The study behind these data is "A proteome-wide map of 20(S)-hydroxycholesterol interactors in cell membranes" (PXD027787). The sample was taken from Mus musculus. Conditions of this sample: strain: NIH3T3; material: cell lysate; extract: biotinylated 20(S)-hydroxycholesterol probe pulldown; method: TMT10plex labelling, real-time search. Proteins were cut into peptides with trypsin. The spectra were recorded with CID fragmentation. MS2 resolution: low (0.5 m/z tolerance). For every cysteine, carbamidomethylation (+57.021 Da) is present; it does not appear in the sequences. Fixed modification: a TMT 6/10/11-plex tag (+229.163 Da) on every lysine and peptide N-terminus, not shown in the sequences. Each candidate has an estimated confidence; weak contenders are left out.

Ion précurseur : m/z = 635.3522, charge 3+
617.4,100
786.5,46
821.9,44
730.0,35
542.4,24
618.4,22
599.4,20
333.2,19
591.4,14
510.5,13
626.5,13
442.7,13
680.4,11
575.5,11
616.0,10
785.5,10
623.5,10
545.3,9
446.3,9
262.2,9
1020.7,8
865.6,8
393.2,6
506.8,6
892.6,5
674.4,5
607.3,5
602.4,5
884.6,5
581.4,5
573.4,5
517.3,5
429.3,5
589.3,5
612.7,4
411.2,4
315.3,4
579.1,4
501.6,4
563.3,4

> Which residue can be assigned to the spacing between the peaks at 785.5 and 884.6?
Observed difference: 99.1. Matching residue: valine (V). Residue mass: 99.1.

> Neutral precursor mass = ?
Taking the proton mass 1.00728 off the m/z and then multiplying by 3 gives 1903.035 Da.

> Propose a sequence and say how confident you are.
NDINVVQAFEVLASR
Probability: 99%

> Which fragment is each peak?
[(262.2, "y2 +SR"), (333.2, "y3 +A"), (446.3, "y4 +L"), (545.3, "y5 +V"), (674.4, "y6 +E"), (411.2, "y7^2 +F"), (892.6, "y8 +A"), (1020.7, "y9 +Q"), (785.5, "b5"), (884.6, "b6 +V"), (506.8, "b7^2 +Q"), (542.4, "b8^2 +A"), (616.0, "b9^2 +F"), (680.4, "b10^2 +E"), (730.0, "b11^2 +V"), (786.5, "b12^2 +L"), (821.9, "b13^2 +A"), (865.6, "b14^2 +S"), (315.3, "y3-H2O"), (429.3, "y4-NH3")]

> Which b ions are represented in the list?
b5, b6, b7, b8, b9, b10, b11, b12, b13 and b14.

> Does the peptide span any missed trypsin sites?
It has none.

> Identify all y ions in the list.
y2, y3, y4, y5, y6, y7, y8 and y9.

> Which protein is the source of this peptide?
Ras-related protein Rab-7b (Rab7b, Q8VEA8), residues 156 to 170.